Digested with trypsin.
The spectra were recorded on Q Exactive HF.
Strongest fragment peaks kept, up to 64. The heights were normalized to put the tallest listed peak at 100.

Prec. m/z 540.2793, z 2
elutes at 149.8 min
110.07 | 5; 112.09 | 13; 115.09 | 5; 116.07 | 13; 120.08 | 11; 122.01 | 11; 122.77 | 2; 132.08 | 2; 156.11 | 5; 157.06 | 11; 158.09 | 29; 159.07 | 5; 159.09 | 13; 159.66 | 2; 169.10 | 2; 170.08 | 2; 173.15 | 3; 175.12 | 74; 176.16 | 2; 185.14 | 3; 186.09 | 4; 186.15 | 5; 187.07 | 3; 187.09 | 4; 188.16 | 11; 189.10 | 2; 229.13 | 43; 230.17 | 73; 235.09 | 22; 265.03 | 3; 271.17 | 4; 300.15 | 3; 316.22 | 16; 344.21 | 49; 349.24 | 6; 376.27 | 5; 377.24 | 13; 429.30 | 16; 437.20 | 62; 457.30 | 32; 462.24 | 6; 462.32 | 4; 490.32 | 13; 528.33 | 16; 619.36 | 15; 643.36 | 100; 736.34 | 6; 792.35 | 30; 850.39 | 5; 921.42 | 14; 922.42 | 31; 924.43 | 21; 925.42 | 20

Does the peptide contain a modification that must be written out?
Yes. Mods: a TMT 6/10/11-plex tag on the N-terminus and methylthio (MMTS) blocking on C5.

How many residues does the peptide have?
7 residues.

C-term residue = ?
Arginine, i.e. R.

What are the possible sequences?
#1 [TMT6plex]-NLADC[Methylthio]LR - very likely, 95%

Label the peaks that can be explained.
175.12 y1 | 437.20 y3 | 736.34 y6 | 344.21 b1 | 457.30 b2 | 528.33 b3 | 643.36 b4 | 792.35 b5 | 158.09 y1-NH3 | 271.17 y2-NH3 | 316.22 a1 | 429.30 a2 | 187.07 int. AD | 265.03 int. DC[Methylthio] | 300.15 int. LAD | 112.09 immonium R-NH3 | 230.17 tag ion

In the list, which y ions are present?
y1, y3 and y6.

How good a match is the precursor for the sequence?
By calculation the m/z is 540.2806, which means an error of -2.4 ppm.

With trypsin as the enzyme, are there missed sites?
None.